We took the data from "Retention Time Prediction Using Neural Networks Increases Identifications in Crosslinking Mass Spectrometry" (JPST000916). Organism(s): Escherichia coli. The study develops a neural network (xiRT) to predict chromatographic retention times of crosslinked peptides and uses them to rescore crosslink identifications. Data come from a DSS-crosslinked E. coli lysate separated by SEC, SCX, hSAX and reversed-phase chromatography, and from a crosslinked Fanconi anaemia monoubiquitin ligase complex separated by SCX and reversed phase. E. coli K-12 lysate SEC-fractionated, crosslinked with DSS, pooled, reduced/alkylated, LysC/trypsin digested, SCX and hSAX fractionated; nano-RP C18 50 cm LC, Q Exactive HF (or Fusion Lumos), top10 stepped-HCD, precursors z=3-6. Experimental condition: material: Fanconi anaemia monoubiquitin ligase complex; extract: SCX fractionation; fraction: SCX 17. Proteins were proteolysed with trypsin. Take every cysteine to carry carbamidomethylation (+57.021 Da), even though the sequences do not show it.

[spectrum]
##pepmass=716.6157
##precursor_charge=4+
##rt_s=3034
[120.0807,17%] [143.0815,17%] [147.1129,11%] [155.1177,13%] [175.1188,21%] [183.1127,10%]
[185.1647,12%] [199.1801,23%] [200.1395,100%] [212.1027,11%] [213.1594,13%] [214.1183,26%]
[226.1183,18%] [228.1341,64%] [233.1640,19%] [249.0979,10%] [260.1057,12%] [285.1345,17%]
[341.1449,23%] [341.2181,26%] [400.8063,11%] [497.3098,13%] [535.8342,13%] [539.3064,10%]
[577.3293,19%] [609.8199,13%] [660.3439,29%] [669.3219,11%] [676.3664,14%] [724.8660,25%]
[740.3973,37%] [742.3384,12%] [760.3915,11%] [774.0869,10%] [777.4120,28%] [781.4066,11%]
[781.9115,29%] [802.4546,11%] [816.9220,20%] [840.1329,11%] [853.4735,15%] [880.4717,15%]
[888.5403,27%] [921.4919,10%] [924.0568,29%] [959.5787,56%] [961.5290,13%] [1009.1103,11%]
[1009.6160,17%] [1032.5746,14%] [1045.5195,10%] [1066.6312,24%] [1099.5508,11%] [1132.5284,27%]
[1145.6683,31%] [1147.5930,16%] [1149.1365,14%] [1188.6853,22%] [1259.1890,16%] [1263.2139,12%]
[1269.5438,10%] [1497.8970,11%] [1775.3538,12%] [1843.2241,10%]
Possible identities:
1) AAAIGIAM[Oxidation]GSGTDVALETADAALTHNHLR (99%)
Elemental formula: C120H199N37O42S; Calculated monoisotopic mass: 2862.4294 Da; Bonds covered: 16 of 28
Interpreted peaks: [(660.3439, "y12++"), (777.4120, "y6+"), (1132.5284, "b13+"), (214.1183, "b3+"), (724.8660, "y13++"), (175.1188, "y1+"), (816.9220, "y15++"), (143.0815, "b2+"), (1147.5930, "y10+"), (1032.5746, "y9+"), (676.3664, "y5+"), (497.3098, "b6+"), (961.5290, "y8+"), (609.8199, "y11++"), (781.4066, "y14++"), (760.3915, "y6-NH3+"), (539.3064, "y4+")]